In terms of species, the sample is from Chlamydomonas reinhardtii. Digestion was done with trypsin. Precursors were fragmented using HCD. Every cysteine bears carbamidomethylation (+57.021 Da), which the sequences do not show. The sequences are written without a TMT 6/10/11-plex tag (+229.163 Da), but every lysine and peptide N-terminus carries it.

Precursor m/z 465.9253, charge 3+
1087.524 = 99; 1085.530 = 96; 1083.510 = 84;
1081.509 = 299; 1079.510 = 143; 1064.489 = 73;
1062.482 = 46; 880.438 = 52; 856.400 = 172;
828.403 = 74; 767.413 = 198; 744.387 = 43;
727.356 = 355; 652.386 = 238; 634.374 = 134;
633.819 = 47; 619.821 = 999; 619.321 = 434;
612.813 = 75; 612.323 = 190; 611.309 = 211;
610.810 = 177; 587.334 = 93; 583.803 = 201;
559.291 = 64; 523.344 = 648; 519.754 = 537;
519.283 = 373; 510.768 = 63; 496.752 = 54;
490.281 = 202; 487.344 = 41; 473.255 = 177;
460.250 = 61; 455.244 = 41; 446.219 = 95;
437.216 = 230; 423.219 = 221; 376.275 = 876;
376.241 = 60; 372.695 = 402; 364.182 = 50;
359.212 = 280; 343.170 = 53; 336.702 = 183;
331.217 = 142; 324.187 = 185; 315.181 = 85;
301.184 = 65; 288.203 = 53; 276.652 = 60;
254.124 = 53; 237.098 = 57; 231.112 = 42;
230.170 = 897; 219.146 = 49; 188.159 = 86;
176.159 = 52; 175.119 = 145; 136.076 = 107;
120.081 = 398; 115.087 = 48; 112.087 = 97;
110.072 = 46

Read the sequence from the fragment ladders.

Precursor m/z = 465.9253, charge = 3+, neutral mass = 1394.754 Da.

The y ladder begins at 19.018 (water plus a proton) and is read from the C-terminus:
y1 376.275: +357.257 = K(+229.16)
y2 523.344: +147.069 = F
y3 652.386: +129.042 = E
y4 767.413: +115.027 = D
From the last y ion to the intact peptide (MH+): 628.35 = a gap, left open

The b series goes from the N-terminus, and its starting value is a proton (1.007):
b1 359.212: +358.205 = E with the terminal +229.16
b2 473.255: +114.043 = N
b4 744.387: +271.132 = possibly D + R (order not shown)
From the final b ion to the whole peptide (MH+ minus water): 633.36 = a gap, left open

Across the two ladders, b 473.255 to the complement of y 767.413: 156.10 = R

The spectrum is assigned to ENRDEFK, calculated mass 1394.756 Da.

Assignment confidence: confident
Labelled peaks: imm R-NH3 at 112.087; imm F at 120.081; tag ion at 230.170; b3++ at 315.181; a1 at 331.217; b1 at 359.212; b4-NH3++ at 364.182; b4++ at 372.695; y1 at 376.275; b5++ at 437.216; b2-H2O at 455.244; parent-NH3+++ at 460.250; b2 at 473.255; y6-NH3++ at 510.768; y6++ at 519.283; y2 at 523.344; y3-H2O at 634.374; y3 at 652.386; b4-NH3 at 727.356; b4 at 744.387; y4 at 767.413; b5-NH3 at 856.400